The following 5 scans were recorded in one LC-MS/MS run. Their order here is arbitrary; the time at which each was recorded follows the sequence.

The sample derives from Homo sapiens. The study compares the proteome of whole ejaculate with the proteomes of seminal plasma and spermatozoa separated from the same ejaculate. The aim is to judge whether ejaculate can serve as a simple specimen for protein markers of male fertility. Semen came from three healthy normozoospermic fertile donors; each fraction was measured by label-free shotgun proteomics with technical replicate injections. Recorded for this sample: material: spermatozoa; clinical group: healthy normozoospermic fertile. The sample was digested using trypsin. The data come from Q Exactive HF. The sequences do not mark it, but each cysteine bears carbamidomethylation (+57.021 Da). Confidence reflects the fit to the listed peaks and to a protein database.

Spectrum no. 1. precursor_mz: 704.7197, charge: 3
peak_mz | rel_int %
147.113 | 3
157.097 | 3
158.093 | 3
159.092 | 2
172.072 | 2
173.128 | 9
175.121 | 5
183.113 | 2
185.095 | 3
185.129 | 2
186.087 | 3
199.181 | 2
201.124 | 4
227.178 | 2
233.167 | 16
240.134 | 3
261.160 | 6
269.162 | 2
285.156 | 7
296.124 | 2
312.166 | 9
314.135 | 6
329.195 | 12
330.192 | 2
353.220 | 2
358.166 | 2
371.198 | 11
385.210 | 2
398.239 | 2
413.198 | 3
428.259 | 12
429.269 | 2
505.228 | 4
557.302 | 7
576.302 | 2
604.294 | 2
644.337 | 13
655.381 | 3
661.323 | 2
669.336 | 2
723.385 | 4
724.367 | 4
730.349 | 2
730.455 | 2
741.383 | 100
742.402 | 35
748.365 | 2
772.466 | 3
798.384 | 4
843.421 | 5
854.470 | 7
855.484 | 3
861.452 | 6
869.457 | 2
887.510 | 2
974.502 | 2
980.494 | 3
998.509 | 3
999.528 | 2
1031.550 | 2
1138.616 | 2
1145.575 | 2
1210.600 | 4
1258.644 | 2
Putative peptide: FIEDVGSLLGNLIPSEVPGR - 99%
Annotated peaks: internal VG = 157.097, y1-NH3 = 158.093, internal GN = 172.072, internal SL-CO = 173.128, y1 = 175.121, internal SL-H2O = 183.113, internal SL = 201.124, a2 = 233.167, b2 = 261.160, internal LGN = 285.156, internal PSE-H2O = 296.124, y3-NH3 = 312.166, internal PSE = 314.135, y3 = 329.195, y7 2+ = 371.198, internal LLGN = 398.239, y4 = 428.259, b4 = 505.228, y5 = 557.302, a5 = 576.302, b5 = 604.294, y6 = 644.337, b6 = 661.323, y7-H2O = 723.385, y7-NH3 = 724.367, b7-H2O = 730.349, y7 = 741.383, b7 = 748.365, b8-H2O = 843.421, y8 = 854.470, b8 = 861.452, b9 = 974.502, b10 = 1031.550, y11 = 1138.616, b11 = 1145.575, b12 = 1258.644
Eluted at 79.7 min

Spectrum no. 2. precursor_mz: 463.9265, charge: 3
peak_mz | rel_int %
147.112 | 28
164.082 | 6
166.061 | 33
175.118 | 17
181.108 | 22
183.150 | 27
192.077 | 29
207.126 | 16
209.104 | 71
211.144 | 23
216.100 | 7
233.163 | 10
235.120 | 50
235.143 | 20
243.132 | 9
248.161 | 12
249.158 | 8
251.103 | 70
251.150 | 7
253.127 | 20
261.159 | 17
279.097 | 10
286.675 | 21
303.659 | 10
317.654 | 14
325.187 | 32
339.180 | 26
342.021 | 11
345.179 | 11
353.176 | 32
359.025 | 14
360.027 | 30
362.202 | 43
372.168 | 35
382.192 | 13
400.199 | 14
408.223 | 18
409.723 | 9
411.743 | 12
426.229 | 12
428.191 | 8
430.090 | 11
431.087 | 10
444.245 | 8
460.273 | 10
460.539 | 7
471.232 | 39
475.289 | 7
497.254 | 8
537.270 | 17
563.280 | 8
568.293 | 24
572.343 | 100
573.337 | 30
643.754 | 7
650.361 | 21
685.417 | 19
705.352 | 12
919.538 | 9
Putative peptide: AHYVPHLPINTK - 99%
Annotated peaks: y1 = 147.112, a2 = 181.108, internal LP-CO = 183.150, internal PH-CO = 207.126, b2 = 209.104, internal LP = 211.144, internal NT = 216.100, internal PH = 235.120, y2 = 248.161, internal HL = 251.150, y5 2+ = 286.675, internal PIN = 325.187, y3-NH3 = 345.179, b6 2+ = 353.176, y3 = 362.202, b3 = 372.168, internal HYV = 400.199, b7 2+ = 409.723, y7 2+ = 411.743, y8 2+ = 460.273, b4 = 471.232, y4 = 475.289, internal HYVP = 497.254, b5 = 568.293, y5 = 572.343, y6 = 685.417, b6 = 705.352, y8 = 919.538
Eluted at 24.3 min

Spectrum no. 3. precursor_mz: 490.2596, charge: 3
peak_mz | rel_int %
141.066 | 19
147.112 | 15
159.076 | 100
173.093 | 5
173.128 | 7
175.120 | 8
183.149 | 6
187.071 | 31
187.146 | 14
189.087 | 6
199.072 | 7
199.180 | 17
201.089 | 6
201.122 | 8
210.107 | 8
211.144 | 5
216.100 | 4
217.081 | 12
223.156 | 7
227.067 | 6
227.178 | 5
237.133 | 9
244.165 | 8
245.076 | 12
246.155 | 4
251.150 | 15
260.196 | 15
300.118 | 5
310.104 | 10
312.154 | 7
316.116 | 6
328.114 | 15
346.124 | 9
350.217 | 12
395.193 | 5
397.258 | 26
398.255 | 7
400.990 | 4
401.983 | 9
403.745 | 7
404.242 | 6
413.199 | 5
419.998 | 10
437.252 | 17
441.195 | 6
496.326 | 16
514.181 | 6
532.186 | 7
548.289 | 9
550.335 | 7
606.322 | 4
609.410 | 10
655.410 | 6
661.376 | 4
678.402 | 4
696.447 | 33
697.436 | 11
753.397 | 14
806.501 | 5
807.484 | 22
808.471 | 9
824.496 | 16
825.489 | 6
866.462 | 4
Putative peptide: DAEDTLQSLVHIK - 99%
Annotated peaks: y1 = 147.112, a2 = 159.076, internal AE-CO = 173.093, internal SL-CO = 173.128, b2 = 187.071, internal DT-CO = 189.087, internal DT-H2O = 199.072, internal AE = 201.089, internal SL = 201.122, internal QS = 216.100, internal DT = 217.081, internal HI-CO = 223.156, internal ED-H2O = 227.067, internal VH = 237.133, internal ED = 245.076, internal HI = 251.150, y2 = 260.196, b3 = 316.116, internal EDT-H2O = 328.114, internal EDT = 346.124, internal LVH = 350.217, y3 = 397.258, y7-H2O 2+ = 403.745, y7-NH3 2+ = 404.242, internal SLVH = 437.252, y4 = 496.326, b5-H2O = 514.181, b5 = 532.186, y5 = 609.410, y6 = 696.447, y7-H2O = 806.501, y7-NH3 = 807.484, y7 = 824.496
Eluted at 48.3 min

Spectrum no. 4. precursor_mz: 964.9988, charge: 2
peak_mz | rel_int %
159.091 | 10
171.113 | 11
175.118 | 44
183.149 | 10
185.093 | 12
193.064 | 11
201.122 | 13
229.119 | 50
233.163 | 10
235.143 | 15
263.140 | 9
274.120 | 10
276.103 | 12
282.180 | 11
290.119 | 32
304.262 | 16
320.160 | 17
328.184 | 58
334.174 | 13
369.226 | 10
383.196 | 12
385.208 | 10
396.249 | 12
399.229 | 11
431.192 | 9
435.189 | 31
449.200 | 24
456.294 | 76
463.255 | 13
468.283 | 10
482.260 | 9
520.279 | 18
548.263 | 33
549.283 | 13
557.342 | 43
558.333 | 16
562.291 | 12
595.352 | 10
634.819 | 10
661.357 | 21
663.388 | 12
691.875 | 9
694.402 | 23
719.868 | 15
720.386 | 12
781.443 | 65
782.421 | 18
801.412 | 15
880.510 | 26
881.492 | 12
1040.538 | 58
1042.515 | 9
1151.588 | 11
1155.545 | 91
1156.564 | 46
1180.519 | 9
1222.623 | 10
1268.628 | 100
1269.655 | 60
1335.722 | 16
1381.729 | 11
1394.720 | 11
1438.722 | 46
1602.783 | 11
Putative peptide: LDVYGILDCVSHTPALR - 99%
Annotated peaks: internal GI = 171.113, y1 = 175.118, a2 = 201.122, b2 = 229.119, internal VY-CO = 235.143, internal VY = 263.140, internal PAL = 282.180, internal VYG = 320.160, b3 = 328.184, internal DVYG = 435.189, y4 = 456.294, a5 = 520.279, b5 = 548.263, y5 = 557.342, y11 2+ = 634.819, b6 = 661.357, y6 = 694.402, y13 2+ = 719.868, y7 = 781.443, y14 2+ = 801.412, y8 = 880.510, y9 = 1040.538, y10 = 1155.545, y11 = 1268.628, y12 = 1381.729, y13 = 1438.722
Eluted at 65.4 min

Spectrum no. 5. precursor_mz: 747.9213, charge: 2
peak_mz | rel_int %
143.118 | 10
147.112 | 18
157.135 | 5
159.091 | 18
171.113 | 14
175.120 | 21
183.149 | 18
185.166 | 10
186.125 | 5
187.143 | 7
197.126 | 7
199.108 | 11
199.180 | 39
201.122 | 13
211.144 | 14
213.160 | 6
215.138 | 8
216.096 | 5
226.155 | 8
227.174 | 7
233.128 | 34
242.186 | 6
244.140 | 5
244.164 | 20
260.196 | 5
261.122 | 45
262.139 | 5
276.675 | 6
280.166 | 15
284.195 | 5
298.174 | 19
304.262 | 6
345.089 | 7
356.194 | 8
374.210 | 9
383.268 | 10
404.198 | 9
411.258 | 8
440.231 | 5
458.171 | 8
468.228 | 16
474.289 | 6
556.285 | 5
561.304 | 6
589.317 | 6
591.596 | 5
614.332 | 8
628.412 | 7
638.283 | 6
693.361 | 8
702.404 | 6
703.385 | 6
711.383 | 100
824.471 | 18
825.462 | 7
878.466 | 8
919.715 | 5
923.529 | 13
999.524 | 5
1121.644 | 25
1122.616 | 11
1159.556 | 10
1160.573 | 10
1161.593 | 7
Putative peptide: YPLPTVLPPLCPK - 99%
Annotated peaks: y1 = 147.112, y2-H2O = 226.155, a2 = 233.128, y2 = 244.164, b2 = 261.122, internal PTV-H2O = 280.166, internal PTV = 298.174, y6 2+ = 356.194, b3 = 374.210, y3 = 404.198, internal LPTV = 411.258, internal PPLC = 468.228, y5 = 614.332, y6 = 711.383, y7 = 824.471, y8 = 923.529, y10 = 1121.644
Eluted at 61.3 min